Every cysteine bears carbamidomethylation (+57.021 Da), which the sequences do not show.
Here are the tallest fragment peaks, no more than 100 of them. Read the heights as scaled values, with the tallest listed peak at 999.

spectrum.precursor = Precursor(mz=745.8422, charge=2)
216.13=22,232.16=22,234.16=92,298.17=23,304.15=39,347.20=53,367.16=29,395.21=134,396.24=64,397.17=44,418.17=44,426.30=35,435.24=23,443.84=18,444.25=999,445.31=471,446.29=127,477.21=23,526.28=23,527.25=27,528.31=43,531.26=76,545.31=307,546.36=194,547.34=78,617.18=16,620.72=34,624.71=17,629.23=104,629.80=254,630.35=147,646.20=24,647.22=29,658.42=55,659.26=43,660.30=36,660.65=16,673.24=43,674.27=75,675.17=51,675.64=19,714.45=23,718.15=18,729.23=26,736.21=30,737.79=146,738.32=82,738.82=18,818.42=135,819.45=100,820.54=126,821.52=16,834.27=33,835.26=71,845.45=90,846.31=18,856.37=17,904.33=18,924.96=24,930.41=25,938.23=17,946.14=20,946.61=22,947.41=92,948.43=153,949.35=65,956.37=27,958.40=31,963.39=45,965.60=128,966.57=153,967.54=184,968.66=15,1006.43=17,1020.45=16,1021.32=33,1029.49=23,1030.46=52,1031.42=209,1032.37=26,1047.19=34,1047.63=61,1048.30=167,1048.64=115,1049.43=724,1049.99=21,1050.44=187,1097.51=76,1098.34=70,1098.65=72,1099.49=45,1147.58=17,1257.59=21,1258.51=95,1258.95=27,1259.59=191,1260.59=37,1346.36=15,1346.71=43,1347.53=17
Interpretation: AYCMFCLTPISK
P(correct): 0.90
Other contenders: ACYMFCLTPISK (confidence 0.10)
These differ by one swap of neighbours.
Chemical formula: C66H103N15O18S3
Explained intensity: 31%
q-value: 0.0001
Species: Prymnesium parvum
Precursor neutral mass: 1489.670 Da
Fragment assignments, taking the likeliest candidate:
ion	m/z
y2	234.16
y3	347.20
y4	444.25
y5	545.31
y6	658.42
y7	818.42
y8	965.60
b3	395.21
b4	526.28
b5	673.24
b10	1257.59
y2-H2O	216.13
y4-H2O	426.30
y5-H2O	527.25
y5-NH3	528.31
y8-H2O	947.41
y8-NH3	948.43
b8-H2O	1029.49
a3	367.16
parent-NH3²⁺	737.79
y8-NH3 isotope	949.35

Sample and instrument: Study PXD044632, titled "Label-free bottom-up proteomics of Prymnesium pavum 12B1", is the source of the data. Organism(s): Prymnesium parvum. Experimental condition: strain: 12B1; material: lyophilized cell pellet; extract: tryptic peptides (urea/SDS lysate). The protease used was trypsin. The instrument was Orbitrap Fusion, and the fragmentation method was CID. Fragment masses are of low resolution, good to about 0.5 m/z.